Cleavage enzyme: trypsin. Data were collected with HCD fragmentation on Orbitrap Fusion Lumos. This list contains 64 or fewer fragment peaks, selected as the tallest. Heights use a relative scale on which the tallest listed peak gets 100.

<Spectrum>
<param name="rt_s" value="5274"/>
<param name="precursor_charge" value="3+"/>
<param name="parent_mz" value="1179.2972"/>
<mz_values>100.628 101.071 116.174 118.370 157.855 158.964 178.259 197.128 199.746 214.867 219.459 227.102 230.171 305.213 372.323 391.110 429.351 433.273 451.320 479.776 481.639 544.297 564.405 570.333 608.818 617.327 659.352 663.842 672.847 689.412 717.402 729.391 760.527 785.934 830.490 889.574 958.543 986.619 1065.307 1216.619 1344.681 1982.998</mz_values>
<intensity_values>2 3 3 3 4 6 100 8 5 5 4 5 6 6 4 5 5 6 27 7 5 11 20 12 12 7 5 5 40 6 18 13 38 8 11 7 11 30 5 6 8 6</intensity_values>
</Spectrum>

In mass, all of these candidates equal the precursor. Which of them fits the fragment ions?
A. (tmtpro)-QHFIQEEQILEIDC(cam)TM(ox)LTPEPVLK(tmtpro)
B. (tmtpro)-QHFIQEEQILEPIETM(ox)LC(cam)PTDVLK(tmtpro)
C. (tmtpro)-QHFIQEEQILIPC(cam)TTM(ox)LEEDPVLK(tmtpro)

A
Matched b and y ions by option: 18 for A, 15 for B and 16 for C.

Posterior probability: 0.99
Explained peaks:
y1	451.320
y2	564.405
y4	760.527
y5	889.574
y6	986.619
b1	433.273
b2	570.333
b3	717.402
b4	830.490
b5	958.543
b5^2+	479.776
b6^2+	544.297
b7	1216.619
b7^2+	608.818
b8	1344.681
b8^2+	672.847
b9^2+	729.391
b10^2+	785.934
b8-H2O^2+	663.842
a3	689.412
internal-PV	197.128
internal-PE	227.102
immonium Q	101.071
whole tag	305.213